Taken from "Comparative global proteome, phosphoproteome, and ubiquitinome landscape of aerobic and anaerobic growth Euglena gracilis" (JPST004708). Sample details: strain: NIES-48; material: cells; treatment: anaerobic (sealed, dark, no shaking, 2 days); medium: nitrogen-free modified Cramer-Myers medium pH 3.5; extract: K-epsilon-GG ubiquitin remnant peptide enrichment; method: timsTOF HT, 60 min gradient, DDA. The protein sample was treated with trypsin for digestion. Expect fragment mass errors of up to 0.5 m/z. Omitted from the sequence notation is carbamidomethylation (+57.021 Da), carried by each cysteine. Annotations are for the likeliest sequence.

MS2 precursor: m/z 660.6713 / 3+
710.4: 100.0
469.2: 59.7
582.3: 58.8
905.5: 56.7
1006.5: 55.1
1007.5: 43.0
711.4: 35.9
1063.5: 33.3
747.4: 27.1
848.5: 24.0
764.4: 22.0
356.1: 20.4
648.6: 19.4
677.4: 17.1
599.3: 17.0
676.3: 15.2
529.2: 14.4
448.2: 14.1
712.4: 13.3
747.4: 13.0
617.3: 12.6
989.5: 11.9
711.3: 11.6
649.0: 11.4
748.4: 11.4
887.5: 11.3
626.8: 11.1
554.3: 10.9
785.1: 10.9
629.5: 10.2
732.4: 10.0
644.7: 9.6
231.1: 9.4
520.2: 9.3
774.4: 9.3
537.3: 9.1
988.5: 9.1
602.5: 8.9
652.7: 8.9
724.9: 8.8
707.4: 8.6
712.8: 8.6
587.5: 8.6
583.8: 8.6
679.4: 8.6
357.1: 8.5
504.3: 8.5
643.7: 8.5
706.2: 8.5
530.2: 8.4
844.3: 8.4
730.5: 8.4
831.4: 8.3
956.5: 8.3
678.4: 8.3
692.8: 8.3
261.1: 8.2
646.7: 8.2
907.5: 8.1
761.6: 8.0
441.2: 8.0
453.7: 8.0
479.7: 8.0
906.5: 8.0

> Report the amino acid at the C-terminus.
Lysine, i.e. K.

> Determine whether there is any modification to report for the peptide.
None to report.

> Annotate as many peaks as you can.
y4 (448.2), y6 (676.3), y7 (747.4), y8 (848.5), y9 (905.5), y9 2+ (453.7), y10 (1006.5), y10 2+ (504.3), b3 (356.1), b4 (469.2), b5 (582.3), b11 2+ (617.3), b12 2+ (652.7), y8-NH3 (831.4), y10-NH3 (989.5), b8-H2O (956.5), a4 (441.2), y11 2+ or a5 (554.3), b6 or b13 2+ (710.4), y9 13C (906.5), y10 13C (1007.5)

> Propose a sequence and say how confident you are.
PEELLQYTTGTADITLSK (firm)

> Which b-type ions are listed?
b3, b4, b5, b11 and b12.

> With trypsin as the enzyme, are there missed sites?
No missed sites.